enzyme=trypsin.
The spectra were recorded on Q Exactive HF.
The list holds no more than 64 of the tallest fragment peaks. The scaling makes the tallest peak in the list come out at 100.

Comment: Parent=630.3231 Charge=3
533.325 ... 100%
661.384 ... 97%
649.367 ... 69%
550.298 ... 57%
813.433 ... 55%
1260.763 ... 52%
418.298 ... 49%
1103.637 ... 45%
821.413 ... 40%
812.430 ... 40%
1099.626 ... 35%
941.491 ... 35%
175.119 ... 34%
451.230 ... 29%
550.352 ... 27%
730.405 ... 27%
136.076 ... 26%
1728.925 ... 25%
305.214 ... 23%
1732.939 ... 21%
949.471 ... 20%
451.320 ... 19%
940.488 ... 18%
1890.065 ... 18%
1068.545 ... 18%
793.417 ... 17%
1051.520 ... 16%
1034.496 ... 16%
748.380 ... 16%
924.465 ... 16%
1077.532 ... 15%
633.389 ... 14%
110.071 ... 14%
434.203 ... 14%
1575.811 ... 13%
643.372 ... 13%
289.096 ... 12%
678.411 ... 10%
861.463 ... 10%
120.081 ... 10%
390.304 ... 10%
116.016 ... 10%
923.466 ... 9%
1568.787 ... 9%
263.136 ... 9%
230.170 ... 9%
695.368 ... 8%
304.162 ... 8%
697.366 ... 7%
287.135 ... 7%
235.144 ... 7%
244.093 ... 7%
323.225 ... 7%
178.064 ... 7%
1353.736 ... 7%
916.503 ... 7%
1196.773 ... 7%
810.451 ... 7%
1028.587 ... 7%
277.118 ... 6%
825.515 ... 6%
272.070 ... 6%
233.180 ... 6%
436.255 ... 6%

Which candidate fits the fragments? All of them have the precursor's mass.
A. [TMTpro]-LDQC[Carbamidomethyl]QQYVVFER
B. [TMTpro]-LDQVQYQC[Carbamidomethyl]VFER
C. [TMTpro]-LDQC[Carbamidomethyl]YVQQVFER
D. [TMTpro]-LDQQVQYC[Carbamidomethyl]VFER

A; [TMTpro]-LDQC[Carbamidomethyl]QQYVVFER. The counts of b and y ions that match are 14 for A, 7 for B, 9 for C and 7 for D.

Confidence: very high, 99%
Ions assigned:
175.12: y(1)
304.16: y(2)
451.23: y(3)
550.30: y(4)
649.37: y(5)
812.43: y(6)
940.49: y(7)
1068.55: y(8)
418.30: b(1)
533.33: b(2)
661.38: b(3)
821.41: b(4)
949.47: b(5)
1077.53: b(6)
287.14: y(2)-NH3
434.20: y(3)-NH3
923.47: y(7)-NH3
1051.52: y(8)-NH3
643.37: b(3)-H2O
1568.79: b(10)-NH3
390.30: a(1)
633.39: a(3)
793.42: a(4)
244.09: int. DQ
277.12: int. FE
289.10: int. QC[Carbamidomethyl]
120.08: imm F
136.08: imm Y
305.21: whole tag